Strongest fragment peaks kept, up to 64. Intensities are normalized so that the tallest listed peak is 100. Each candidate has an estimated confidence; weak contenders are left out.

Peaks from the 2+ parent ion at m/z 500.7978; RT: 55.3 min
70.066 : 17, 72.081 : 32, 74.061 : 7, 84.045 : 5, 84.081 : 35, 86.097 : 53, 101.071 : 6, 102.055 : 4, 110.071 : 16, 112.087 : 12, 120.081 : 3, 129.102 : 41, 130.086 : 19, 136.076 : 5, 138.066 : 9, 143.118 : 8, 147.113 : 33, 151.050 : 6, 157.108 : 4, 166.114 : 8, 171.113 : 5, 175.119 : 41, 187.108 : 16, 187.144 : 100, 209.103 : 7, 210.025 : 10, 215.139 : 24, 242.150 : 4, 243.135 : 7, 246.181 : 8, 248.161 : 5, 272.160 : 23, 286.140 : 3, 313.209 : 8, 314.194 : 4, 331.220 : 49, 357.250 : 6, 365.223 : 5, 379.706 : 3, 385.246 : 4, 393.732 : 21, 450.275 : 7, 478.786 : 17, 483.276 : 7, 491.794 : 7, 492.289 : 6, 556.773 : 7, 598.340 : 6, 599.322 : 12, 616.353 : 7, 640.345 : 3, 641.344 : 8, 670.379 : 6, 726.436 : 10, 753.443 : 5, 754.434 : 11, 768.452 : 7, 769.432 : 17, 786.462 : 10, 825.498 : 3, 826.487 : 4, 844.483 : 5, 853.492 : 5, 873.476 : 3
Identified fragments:
mz,ion
175.119,y1
331.220,y2
616.353,y5
365.223,y6++
786.462,y7
393.732,y7++
450.275,y8++
215.139,b2
272.160,b3
385.246,b4
670.379,b7
826.487,b8
157.108,y1-H2O
313.209,y2-H2O
314.194,y2-NH3
598.340,y5-H2O
599.322,y5-NH3
768.452,y7-H2O
769.432,y7-NH3
74.061,a1
187.144,a2
357.250,a4
491.794,p-H2O++
492.289,p-NH3++
143.118,IG-CO internal
171.113,IG internal
242.150,GIA internal
286.140,AVD internal
72.081,Imm-V
86.097,Imm-L/I
112.087,Imm-R-NH3
ID: TIGIAVDRR, 99%
Modifications: none | Calculated monoisotopic mass: 999.5825 Da | Precursor error: -1.5 ppm | Intensity explained: 59% | Backbone bonds with an ion: 6 of 8 | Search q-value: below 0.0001 | Organism: Drosophila melanogaster | Measured neutral mass: 999.581 Da

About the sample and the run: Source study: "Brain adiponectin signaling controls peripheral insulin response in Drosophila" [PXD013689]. Species: Drosophila melanogaster. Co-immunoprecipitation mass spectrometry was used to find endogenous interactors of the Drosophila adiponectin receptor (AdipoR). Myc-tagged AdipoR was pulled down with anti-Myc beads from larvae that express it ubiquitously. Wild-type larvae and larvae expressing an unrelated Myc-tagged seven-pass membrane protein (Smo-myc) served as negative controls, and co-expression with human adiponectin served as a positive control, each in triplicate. Sample details: material: whole larvae lysate; extract: anti-Myc immunoprecipitation. enzyme=trypsin. Instrument used: Q Exactive.